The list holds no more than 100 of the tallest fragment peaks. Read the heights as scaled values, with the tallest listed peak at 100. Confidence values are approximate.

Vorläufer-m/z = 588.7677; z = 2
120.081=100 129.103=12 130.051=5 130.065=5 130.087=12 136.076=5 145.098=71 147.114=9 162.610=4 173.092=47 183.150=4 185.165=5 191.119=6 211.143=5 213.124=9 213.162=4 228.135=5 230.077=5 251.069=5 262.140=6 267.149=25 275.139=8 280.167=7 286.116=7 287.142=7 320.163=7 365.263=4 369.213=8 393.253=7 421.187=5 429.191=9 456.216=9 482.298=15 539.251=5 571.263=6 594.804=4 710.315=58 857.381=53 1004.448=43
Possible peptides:
- TAFFGNNYDK, 0.99
Modifications: none; Elemental formula: C54H73N13O17; Precursor mass error: -3.3 ppm; Matched intensity: 73%; Backbone bonds with an ion: 6 of 9; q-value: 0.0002
Peak identities: 120.081 imm F | 129.103 y1-H2O | 130.087 y1-NH3 | 136.076 imm Y | 145.098 a2 | 147.114 y1 | 173.092 b2 | 262.140 y2 | 286.116 internal-GNN | 320.163 b3 | 429.191 y7^2 | 539.251 y4 | 710.315 y6 | 857.381 y7 | 1004.448 y8

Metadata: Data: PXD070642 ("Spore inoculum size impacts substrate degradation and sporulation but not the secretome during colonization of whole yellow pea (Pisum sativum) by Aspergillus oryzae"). The study's record names Lathyrus oleraceus and Aspergillus oryzae RIB40. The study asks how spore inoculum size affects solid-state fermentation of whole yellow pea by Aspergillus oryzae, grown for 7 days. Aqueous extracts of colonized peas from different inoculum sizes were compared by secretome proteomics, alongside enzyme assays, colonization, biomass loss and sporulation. Sample details: material: aqueous extract of colonized pea; time: 7 days; medium: whole yellow pea (solid-state fermentation). Digestion protease: trypsin. The measurements were made on Orbitrap Exploris 480.